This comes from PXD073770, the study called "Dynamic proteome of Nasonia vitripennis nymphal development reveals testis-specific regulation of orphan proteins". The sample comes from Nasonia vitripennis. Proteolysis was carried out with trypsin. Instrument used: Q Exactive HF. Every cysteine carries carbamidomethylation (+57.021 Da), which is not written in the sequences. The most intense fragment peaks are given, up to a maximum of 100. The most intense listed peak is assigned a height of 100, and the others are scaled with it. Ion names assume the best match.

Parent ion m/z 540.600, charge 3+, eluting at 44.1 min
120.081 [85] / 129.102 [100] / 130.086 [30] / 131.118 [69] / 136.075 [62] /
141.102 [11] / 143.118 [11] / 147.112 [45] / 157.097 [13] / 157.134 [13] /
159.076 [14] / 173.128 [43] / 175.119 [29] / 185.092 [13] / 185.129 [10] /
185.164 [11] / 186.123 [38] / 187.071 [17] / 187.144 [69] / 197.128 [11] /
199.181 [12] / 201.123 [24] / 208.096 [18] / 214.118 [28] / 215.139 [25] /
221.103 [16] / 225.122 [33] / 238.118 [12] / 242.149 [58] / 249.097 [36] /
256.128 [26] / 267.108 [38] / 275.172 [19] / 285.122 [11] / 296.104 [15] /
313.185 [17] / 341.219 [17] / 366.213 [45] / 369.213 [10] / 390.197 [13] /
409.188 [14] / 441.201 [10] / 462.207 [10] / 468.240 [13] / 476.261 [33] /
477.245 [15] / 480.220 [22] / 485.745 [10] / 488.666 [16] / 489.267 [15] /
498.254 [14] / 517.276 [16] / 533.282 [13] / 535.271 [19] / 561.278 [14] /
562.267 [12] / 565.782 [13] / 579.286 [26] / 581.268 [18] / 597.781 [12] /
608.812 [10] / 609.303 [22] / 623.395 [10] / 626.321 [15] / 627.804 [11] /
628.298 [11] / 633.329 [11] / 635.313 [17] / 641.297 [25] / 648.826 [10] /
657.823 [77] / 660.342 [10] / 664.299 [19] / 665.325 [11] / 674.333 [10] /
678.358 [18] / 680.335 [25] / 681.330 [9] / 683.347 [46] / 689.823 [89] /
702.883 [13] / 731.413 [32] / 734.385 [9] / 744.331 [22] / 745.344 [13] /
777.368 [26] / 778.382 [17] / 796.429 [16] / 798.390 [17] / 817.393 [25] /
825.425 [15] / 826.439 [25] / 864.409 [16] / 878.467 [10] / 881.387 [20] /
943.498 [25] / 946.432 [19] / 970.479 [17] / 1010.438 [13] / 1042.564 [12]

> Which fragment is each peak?
- 175.12: y1 +R
- 409.19: y3 +SM(ox)
- 581.27: y5 +AT
- 744.33: y6 +Y
- 881.39: y7 +H
- 441.20: y7 2+
- 1010.44: y8 +E
- 562.27: y9 2+ +L
- 597.78: y10 2+ +A
- 641.30: y11 2+ +S
- 689.82: y12 2+ +P
- 242.15: b2 +LQ
- 517.28: y5-CH4SO
- 680.34: y6-CH4SO
- 817.39: y7-CH4SO
- 946.43: y8-CH4SO
- 565.78: y10-CH4SO 2+
- 609.30: y11-CH4SO 2+
- 657.82: y12-CH4SO 2+
- 745.34: y13-NH3 2+
- 225.12: b2-NH3
- 136.08: Imm-Y

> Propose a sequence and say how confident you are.
LQPSALEHYATSM(ox)R
Match probability: 98%
Runners-up: nothing close

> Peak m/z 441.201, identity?
m/z 441.201 = y7 2+; the last 7 residues (HYATSMR), charge 2+.

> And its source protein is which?
Uncharacterized protein (100118565, A0A7M6UW47), residues 401 to 414.

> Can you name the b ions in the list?
b2.